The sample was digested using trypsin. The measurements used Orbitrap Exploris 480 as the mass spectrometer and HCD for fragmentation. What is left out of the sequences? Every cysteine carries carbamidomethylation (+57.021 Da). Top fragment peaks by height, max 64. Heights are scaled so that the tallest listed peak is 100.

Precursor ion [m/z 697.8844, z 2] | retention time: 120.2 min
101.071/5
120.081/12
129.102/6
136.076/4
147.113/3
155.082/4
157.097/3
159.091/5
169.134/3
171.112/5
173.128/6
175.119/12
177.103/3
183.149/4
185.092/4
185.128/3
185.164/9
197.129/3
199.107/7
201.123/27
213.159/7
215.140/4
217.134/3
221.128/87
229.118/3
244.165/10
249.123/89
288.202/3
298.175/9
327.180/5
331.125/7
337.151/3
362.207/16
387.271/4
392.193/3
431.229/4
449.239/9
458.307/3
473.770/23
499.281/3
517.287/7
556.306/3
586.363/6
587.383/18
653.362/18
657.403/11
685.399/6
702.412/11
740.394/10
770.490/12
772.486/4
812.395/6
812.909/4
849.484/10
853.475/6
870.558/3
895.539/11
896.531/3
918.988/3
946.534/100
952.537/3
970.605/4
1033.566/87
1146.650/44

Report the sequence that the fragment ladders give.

The precursor is at m/z 697.8844, its charge is 2+, and its neutral mass is 1393.754 Da.

y fragments, read from the C-terminus, starting with one water and one proton (19.018):
y1 175.119: +156.101 = R
y2 288.202: +113.083 = L/I
y3 387.271: +99.069 = V
y5 587.383: +200.112 = a gap that may be L/I + S, or T + V (this step gives no order)
y6 702.412: +115.029 = D
y7 849.484: +147.072 = F
y8 946.534: +97.050 = P
y9 1033.566: +87.032 = S
y10 1146.650: +113.084 = L/I
Whole peptide (MH+) minus the last y ion: 248.11 = a gap that may be F + T (this step gives no order)

For the b series, read from the N-terminus and start from a proton (1.007):
b2 249.123: +248.116 = a gap that may be F + T (this step gives no order)
b3 362.207: +113.084 = L/I
b4 449.239: +87.032 = S

Combined: <248.116>LSPFD<200.112>VLR. These steps give only the mass of each gap. Mass does not tell L from I, so L stands for either.

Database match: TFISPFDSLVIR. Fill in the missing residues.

TF weighs 248.116, for the gap of 248.116.
SL weighs 200.116, for the gap of 200.112.
Whole peptide: calculated 1393.761 Da, measured 1393.754.

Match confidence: 99%
Assigned peaks: 120.081 (immonium F), 157.097 (int. SP-CO), 173.128 (int. IS-CO), 175.119 (y1), 185.092 (int. SP), 185.164 (int. LV-CO), 201.123 (int. IS), 213.159 (int. LV), 221.128 (a2), 249.123 (b2), 288.202 (y2), 298.175 (int. ISP), 362.207 (b3), 387.271 (y3), 431.229 (b4-H2O), 449.239 (b4), 473.770 (y8 2+), 517.287 (y9 2+), 587.383 (y5), 702.412 (y6), 849.484 (y7), 946.534 (y8), 1033.566 (y9), 1146.650 (y10)
Likely also present: TNDIAGDGTTTATVLAQAIVR [z=3] - 331.125 (b3), 458.307 (y4), 586.363 (y5), 657.403 (y6), 770.490 (y7), 970.605 (y9)